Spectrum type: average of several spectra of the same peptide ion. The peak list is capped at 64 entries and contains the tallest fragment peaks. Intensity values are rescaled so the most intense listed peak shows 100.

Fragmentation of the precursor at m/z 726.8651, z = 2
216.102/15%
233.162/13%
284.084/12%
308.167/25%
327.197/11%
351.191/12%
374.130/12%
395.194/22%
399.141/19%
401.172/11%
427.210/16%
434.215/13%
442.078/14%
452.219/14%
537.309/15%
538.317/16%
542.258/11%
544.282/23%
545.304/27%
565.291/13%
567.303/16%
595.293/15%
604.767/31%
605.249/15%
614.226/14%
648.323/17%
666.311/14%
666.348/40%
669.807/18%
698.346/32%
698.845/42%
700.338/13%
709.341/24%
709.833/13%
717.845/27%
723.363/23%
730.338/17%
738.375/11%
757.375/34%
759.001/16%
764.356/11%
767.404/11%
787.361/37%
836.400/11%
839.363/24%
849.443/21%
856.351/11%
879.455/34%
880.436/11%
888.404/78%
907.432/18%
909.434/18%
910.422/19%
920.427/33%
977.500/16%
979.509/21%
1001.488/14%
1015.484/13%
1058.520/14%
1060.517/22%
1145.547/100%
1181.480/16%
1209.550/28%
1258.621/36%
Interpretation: GHISGLTGGEWNPK (prob. 99%)
Mods: none | Formula: C64H97N19O20 | Calculated mass: 1451.7157 Da | Bond coverage: 10 of 13 | Residues the ladder does not order: G9-E10, W11-N12, P13-K14
Peak assignments: 308.167 is b3+ | 395.194 is b4+ | 434.215 is b5-H2O+ | 452.219 is b5+ | 537.309 is a6+ | 544.282 is y4+ | 565.291 is b6+ | 648.323 is b7-H2O+ | 666.348 is b7+ | 698.346 is y13++ | 698.845 is y13++ iso1 | 717.845 is precursor-H2O++ | 723.363 is b8+ | 730.338 is y6+ | 787.361 is y7+ | 888.404 is y8+ | 909.434 is b10+ | 910.422 is b10+ iso1 | 1001.488 is y9+ | 1058.520 is y10+ | 1145.547 is y11+ | 1209.550 is b12+ | 1258.621 is y12+

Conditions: Biological source: Zea mays. MS2 fragmentation method: CID.